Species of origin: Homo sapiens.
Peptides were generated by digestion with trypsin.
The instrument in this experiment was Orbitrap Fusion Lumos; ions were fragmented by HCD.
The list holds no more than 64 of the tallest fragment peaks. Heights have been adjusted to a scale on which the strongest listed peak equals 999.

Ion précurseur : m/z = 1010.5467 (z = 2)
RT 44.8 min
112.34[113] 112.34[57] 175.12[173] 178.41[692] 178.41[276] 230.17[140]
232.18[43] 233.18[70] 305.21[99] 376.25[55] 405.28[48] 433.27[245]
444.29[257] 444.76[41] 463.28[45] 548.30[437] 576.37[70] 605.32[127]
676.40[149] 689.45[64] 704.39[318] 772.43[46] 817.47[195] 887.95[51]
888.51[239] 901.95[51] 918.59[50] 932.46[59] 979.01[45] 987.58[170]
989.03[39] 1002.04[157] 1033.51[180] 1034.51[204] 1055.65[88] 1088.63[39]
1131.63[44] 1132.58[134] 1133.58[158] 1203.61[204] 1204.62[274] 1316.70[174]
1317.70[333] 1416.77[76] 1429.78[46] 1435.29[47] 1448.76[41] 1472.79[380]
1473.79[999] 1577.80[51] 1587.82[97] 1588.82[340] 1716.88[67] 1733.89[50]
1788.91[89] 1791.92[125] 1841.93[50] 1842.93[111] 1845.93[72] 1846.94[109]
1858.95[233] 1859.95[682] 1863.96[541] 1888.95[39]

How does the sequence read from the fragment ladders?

Precursor m/z 1010.5467, charge 2+, neutral mass 2019.079 Da.

y series read C-terminus first; origin at water plus a proton (19.018):
y1 175.12: +156.10 = R
y 444.29: +269.17 = a gap that may be L/I + R (this step gives no order)
y 772.43: +328.14 = an open gap
y 932.46: +160.03 = C(+57.02)
y 1033.51: +101.05 = T
y 1132.58: +99.07 = V
y 1203.61: +71.03 = A
y 1316.70: +113.09 = L/I
y 1472.79: +156.09 = a gap that may be R, or G + V (this step gives no order)
y 1587.82: +115.03 = D
Step from the last y ion to MH+: 432.27 = Q with the terminal +304.21

The b series is read from the N-terminus and starts from a proton (1.007):
b1 433.27: +432.26 = Q with the terminal +304.21
b2 548.30: +115.03 = D
b3 605.32: +57.02 = G
b4 704.39: +99.07 = V
b5 817.47: +113.08 = L/I
b6 888.51: +71.04 = A
b7 987.58: +99.07 = V
b8 1088.63: +101.05 = T

From these steps alone: (tmtpro)-QDGVLAVTC(cam)<328.14><269.17>R. L = Leu or Ile.

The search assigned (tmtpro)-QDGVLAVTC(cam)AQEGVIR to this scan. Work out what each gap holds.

AQE weighs 328.138, for the gap of 328.14.
GVI weighs 269.174, for the gap of 269.17.
Its calculated mass is 2019.074 Da, and the precursor gives 2019.079.

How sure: very strong, 99%
Labelled peaks: y_1 175.12; y_4 444.29; y_7 772.43; y_8 932.46; y_9 1033.51; y_10 1132.58; y_11 1203.61; y_12 1316.70; y_14 1472.79; y_15 1587.82; b_1 433.27; b_2 548.30; b_3 605.32; b_4 704.39; b_5 817.47; b_6 888.51; b_7 987.58; b_8 1088.63; a_1 405.28; a_4 676.40; precursor-NH3^2 1002.04; cleaved tag 305.21; y_9+i 1034.51; y_10+i 1133.58; y_11+i 1204.62